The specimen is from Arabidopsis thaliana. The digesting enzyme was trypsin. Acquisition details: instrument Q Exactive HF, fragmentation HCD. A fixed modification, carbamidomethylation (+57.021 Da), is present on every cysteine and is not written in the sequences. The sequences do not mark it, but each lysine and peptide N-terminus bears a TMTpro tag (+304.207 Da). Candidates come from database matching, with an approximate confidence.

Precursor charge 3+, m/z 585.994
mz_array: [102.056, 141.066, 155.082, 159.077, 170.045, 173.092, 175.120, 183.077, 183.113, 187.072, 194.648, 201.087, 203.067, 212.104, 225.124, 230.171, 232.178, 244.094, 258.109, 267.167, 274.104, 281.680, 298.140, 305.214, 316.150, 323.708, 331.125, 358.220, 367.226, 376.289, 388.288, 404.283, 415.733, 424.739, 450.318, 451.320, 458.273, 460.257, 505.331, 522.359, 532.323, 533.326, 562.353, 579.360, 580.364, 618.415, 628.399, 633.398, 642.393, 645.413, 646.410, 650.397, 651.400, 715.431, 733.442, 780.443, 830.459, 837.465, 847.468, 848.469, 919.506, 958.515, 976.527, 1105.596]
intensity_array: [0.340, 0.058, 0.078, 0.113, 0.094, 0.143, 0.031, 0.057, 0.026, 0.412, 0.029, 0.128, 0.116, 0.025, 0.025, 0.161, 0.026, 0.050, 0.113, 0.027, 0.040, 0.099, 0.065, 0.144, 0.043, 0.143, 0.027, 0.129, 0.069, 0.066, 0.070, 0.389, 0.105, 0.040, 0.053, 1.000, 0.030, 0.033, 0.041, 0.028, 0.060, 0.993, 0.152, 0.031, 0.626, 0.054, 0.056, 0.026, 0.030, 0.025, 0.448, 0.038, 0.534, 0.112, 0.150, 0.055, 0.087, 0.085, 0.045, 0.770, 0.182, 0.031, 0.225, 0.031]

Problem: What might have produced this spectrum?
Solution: VELSDAGEAEK
Match confidence: confident, 99%
Other possibilities: none

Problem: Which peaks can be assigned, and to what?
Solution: 451.320 is y1+, 533.326 is b2+, 848.469 is b5+, 580.364 is y2+, 651.400 is y3+, 646.410 is b3+, 187.072 is internal-DA, 404.283 is b1+, 102.056 is immonium E, 976.527 is b7+, 919.506 is b6+, 562.353 is y2-H2O+, 733.442 is b4+, 305.214 is intact tag, 173.092 is internal-EA-CO, 201.087 is internal-EA, 203.067 is internal-SD, 258.109 is internal-AGE, 159.077 is internal-DA-CO, 715.431 is b4-H2O+, 281.680 is y2-H2O++, 830.459 is b5-H2O+, 837.465 is y5+, 376.289 is a1+, 298.140 is internal-LSD-H2O, 183.077 is internal-EA-H2O, 628.399 is b3-H2O+, 780.443 is y4+, 618.415 is a3+, 244.094 is internal-DAG, 316.150 is internal-LSD, 505.331 is a2+, 274.104 is internal-SDA, 958.515 is b7-H2O+, 331.125 is internal-SDAG

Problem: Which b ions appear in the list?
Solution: b1, b2, b3, b4, b5, b6 and b7.

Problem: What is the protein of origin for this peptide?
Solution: Glycine cleavage system H protein 2, mitochondrial (GDH2, O82179), residues 128 to 138.